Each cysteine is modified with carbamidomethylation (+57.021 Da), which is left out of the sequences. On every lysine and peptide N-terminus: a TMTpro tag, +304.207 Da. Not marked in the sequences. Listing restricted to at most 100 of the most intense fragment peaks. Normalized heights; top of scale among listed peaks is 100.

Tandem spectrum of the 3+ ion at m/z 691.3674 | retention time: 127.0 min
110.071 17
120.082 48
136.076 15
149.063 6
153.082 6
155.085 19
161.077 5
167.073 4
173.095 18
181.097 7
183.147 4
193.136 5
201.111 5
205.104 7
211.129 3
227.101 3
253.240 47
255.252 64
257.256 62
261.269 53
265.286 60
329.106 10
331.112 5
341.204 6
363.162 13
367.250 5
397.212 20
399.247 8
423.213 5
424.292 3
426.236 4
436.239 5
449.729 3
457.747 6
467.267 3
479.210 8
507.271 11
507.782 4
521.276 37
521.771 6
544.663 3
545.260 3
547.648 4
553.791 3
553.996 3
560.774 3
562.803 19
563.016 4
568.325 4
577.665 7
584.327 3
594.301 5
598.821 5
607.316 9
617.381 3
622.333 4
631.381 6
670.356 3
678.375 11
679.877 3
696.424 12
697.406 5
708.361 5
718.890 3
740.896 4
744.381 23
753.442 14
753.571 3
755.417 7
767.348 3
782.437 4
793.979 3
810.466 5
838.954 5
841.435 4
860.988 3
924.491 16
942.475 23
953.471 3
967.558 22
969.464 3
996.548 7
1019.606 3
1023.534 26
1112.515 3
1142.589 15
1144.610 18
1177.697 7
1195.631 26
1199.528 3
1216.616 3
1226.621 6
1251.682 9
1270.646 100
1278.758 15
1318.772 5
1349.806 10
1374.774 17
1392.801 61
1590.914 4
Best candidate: MHGGGPTVTAGLPLPEAY
Est. probability: 0.98
Also possible: none close
Mods: only the fixed ones
Calculated monoisotopic mass: 2071.0733 Da
Mass error: +3.4 ppm
Explained intensity: 25%
Bond coverage: 9 of 17
Observed mass: 2071.080 Da
Order not shown by the fragments: M1-G5, L12-P13, P15-Y18
Fragment annotation: imm H at 110.07 | imm Y at 136.08 | y4+ at 479.21 | b8++ at 521.28 | b10++ at 607.32 | b13++ at 740.90 | b5+ at 744.38 | b6+ at 841.44 | b7+ at 942.48 | b8-H2O+ at 1023.53 | b9+ at 1142.59 | b10-H2O+ at 1195.63 | b11+ at 1270.65

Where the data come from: The origin of the sample is Cricetulus griseus. Experimental condition: run type: fraction series; strain: CHO-K1 GS; material: cells; extract: tryptic peptides, high pH reversed-phase fraction; fraction: fraction 3. Proteolysis was carried out with trypsin. Data acquired on timsTOF Pro.